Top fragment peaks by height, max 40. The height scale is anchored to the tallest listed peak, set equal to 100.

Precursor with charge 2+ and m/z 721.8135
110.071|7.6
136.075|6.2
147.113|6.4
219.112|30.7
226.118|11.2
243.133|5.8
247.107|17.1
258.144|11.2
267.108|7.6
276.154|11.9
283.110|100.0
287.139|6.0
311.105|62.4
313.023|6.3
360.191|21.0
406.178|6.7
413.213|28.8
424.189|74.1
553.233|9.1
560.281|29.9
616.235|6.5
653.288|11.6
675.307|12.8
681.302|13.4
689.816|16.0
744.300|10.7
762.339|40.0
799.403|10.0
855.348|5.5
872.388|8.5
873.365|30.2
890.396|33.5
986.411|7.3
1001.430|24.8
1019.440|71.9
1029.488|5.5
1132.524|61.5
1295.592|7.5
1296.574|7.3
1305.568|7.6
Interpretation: M[Oxidation]YLEQSDFHEK
P(correct): 0.99
Modified residues: oxidation on M1 | Molecular formula: C63H91N15O22S | Precursor mass error: -4.1 ppm | Share of listed intensity explained: 84% | Protein: Gamma-tubulin complex component 5 (TUBGCP5, Q96RT8) | Species: Homo sapiens | Measured neutral mass: 1441.612 Da | Residues the ladder does not order: none
Fragment ions:
110.071 immonium H
136.075 immonium Y
147.113 y1+
243.133 internal LE
247.107 b2-CH4SO+
258.144 y2-H2O+
267.108 internal HE
276.154 y2+
283.110 a2+
311.105 b2+
360.191 b3-CH4SO+
406.178 b3-H2O+
413.213 y3+
424.189 b3+
553.233 b4+
560.281 y4+
675.307 y5+
689.816 p-CH4SO++
762.339 y6+
872.388 y7-H2O+
873.365 y7-NH3+
890.396 y7+
1001.430 y8-H2O+
1019.440 y8+
1132.524 y9+
1295.592 y10+

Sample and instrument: The sample under study is from Homo sapiens. The proteins had been digested by trypsin. Fragmented using HCD.